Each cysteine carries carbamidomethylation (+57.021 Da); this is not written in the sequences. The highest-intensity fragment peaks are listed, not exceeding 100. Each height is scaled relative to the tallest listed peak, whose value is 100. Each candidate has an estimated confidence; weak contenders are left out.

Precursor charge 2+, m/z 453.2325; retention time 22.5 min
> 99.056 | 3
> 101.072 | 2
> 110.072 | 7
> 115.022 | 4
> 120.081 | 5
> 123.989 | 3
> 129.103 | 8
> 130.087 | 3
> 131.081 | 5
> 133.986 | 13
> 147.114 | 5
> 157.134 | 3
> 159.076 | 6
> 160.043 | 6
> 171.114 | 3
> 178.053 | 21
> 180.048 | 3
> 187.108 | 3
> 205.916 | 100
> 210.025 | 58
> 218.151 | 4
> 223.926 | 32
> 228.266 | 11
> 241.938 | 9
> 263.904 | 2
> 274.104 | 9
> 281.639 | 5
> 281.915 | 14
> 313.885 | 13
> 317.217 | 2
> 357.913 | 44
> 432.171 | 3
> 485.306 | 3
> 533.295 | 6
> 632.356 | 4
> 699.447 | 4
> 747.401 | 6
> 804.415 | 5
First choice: TGDVSEVAK 90%
Modified residues: none
Molecular formula: C37H64N10O16
Precursor error: +0.3 ppm
Bonds covered: 7 of 8
Protein match: Tetratricopeptide repeat protein 27 (DBV15_06503, A0A4V3S9N8)
Neutral mass: 904.450 Da
Stretches of unproven order: S5-E6
Labelled peaks: [(129.103, "y1-H2O"), (130.087, "y1-NH3"), (131.081, "a2"), (147.114, "y1"), (159.076, "b2"), (218.151, "y2"), (274.104, "b3"), (317.217, "y3"), (533.295, "y5"), (632.356, "y6"), (747.401, "y7"), (804.415, "y8")]

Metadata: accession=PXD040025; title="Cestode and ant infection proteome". Source species: Temnothorax nylanderi. enzyme=trypsin. How were the spectra acquired? On Q Exactive HF, using HCD.